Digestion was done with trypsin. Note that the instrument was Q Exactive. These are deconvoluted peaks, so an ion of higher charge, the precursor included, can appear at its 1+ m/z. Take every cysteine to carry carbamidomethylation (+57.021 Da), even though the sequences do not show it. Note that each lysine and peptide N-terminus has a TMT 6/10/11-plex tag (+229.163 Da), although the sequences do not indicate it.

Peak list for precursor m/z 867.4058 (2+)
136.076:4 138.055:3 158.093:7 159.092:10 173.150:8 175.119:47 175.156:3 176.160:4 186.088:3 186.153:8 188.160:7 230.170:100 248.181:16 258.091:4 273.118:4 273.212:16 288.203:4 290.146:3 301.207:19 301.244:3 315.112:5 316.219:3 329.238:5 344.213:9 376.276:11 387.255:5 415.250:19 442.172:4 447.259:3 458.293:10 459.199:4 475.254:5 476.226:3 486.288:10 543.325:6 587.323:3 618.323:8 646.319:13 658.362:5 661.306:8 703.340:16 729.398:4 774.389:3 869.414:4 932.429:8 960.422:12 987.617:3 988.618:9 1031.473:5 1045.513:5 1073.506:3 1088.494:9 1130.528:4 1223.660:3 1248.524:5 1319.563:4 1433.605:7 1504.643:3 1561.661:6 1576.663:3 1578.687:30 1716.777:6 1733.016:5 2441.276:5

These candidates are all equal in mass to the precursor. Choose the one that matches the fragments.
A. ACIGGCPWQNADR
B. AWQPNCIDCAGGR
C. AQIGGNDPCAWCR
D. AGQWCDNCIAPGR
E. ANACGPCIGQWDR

E, peptide ANACGPCIGQWDR.

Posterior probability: 0.99
Identified fragments: whole tag at 230.170, y1 at 175.119, b1 at 301.207, b2 at 415.250, b5 at 703.340, a1 at 273.212, b4 at 646.319, b7 at 960.422, b3 at 486.288, a3 at 458.293, W immonium at 159.092, y9 at 1088.494, a4 at 618.323, y5 at 661.306, a7 at 932.429, y1-NH3 at 158.093, y12 at 1433.605, y10 at 1248.524, a2 at 387.255, a8 at 1045.513, y8 at 1031.473, int. CGP at 315.112, int. PC at 258.091, y2-NH3 at 273.118, y3-NH3 at 459.199, y11 at 1319.563, b9 at 1130.528, int. NA at 186.088, y6 at 774.389, y3 at 476.226, b8 at 1073.506, y2 at 290.146